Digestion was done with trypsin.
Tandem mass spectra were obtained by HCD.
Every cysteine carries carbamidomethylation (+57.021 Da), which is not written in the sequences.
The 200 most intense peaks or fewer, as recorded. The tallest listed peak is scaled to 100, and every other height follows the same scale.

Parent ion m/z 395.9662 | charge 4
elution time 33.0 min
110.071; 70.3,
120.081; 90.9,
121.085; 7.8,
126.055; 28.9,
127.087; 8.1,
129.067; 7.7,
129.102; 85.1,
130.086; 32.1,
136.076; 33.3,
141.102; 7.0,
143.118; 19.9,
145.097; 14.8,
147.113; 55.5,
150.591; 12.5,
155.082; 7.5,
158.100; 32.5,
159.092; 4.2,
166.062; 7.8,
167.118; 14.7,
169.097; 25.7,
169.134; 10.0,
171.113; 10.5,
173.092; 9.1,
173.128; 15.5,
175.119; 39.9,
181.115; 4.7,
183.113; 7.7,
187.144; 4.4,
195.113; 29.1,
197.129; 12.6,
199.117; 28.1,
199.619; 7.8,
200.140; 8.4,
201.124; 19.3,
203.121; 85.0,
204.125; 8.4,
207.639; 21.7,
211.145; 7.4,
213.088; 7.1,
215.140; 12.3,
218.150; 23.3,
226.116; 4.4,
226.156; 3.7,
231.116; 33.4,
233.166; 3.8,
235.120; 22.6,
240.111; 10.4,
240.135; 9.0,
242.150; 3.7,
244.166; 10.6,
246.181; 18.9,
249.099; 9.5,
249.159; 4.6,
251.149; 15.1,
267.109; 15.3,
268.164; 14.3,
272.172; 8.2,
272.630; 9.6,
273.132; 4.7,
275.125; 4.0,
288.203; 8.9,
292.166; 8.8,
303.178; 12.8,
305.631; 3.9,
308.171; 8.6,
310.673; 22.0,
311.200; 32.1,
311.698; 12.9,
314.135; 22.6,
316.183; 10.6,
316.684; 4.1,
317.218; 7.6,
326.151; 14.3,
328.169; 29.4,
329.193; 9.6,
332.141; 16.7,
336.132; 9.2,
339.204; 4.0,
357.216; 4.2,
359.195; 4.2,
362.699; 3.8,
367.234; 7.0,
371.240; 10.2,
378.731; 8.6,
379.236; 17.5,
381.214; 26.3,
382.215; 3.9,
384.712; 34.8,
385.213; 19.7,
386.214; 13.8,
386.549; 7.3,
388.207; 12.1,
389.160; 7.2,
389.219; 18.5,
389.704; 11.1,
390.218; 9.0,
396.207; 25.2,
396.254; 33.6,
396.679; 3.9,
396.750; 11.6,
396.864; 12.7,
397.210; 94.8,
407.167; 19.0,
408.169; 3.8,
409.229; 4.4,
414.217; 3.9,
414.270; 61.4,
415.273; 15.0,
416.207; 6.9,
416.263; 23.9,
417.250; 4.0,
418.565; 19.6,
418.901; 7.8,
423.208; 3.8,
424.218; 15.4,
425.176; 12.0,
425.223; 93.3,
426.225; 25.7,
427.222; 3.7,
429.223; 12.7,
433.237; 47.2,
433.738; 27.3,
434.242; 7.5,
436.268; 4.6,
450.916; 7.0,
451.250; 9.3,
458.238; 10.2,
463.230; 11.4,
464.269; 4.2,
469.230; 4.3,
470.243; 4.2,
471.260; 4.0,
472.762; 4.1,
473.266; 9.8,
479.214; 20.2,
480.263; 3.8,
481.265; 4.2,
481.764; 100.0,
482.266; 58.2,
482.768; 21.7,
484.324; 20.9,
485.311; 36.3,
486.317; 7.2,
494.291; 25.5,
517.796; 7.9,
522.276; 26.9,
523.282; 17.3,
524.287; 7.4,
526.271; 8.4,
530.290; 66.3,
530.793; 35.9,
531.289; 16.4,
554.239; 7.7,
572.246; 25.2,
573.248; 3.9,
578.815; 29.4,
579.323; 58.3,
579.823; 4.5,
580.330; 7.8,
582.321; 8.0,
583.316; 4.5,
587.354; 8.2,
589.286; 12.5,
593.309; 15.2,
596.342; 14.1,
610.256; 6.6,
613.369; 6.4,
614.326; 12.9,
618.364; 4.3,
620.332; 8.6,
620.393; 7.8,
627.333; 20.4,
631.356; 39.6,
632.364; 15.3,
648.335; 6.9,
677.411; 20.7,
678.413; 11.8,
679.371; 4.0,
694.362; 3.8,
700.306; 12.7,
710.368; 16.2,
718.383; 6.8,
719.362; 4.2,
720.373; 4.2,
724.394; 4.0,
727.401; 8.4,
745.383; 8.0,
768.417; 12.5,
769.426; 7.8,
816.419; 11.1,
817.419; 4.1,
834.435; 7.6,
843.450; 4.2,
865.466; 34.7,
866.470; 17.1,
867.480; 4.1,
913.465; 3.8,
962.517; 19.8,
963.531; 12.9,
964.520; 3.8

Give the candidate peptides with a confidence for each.
MVPPPPPPHHLYAK
Chance of being right: 0.99

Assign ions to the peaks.
147.113 y1, 218.150 y2, 381.214 y3, 494.291 y4, 631.356 y5, 316.183 y5 2+, 768.417 y6, 384.712 y6 2+, 865.466 y7, 433.237 y7 2+, 962.517 y8, 481.764 y8 2+, 530.290 y9 2+, 578.815 y10 2+, 418.565 y11 3+, 450.916 y12 3+, 231.116 b2, 328.169 b3, 425.223 b4, 522.276 b5, 129.102 y1-H2O, 130.086 y1-NH3, 200.140 y2-H2O, 201.124 y2-NH3, 614.326 y5-NH3, 203.121 a2, 167.118 internal-PP-CO, 169.134 internal-VP-CO, 195.113 internal-PP, 197.129 internal-VP, 235.120 internal-PH, 251.149 internal-HL, 275.125 internal-HH, 292.166 internal-PPP, 388.207 internal-HHL, 389.219 internal-PPPP, 414.217 internal-HLY, 429.223 internal-PPPH, 469.230 internal-PPHH, 679.371 internal-PPPHHL, 719.362 internal-PHHLYA, 745.383 internal-PPHHLY, 110.071 immonium H, 136.076 immonium Y, 204.125 a2 isotope, 316.684 y5 2+ isotope, 382.215 y3 isotope, 385.213 y6 2+ isotope, 390.218 internal-PPPP isotope, 418.901 y11 3+ isotope, 426.225 b4 isotope, 433.738 y7 2+ isotope, 434.242 y7 2+ 2nd isotope, 451.250 y12 3+ isotope, 482.266 y8 2+ isotope, 482.768 y8 2+ 2nd isotope, 523.282 b5 isotope, 524.287 b5 2nd isotope, 530.793 y9 2+ isotope, 632.364 y5 isotope, 769.426 y6 isotope, 866.470 y7 isotope, 867.480 y7 2nd isotope

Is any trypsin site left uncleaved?
Missed cleavages: none.

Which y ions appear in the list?
y1, y2, y3, y4, y5, y6, y7, y8, y9, y10, y11 and y12.

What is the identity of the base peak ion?
The ion y8 2+ accounts for m/z 481.764: the last 8 residues (PPHHLYAK), charge 2+.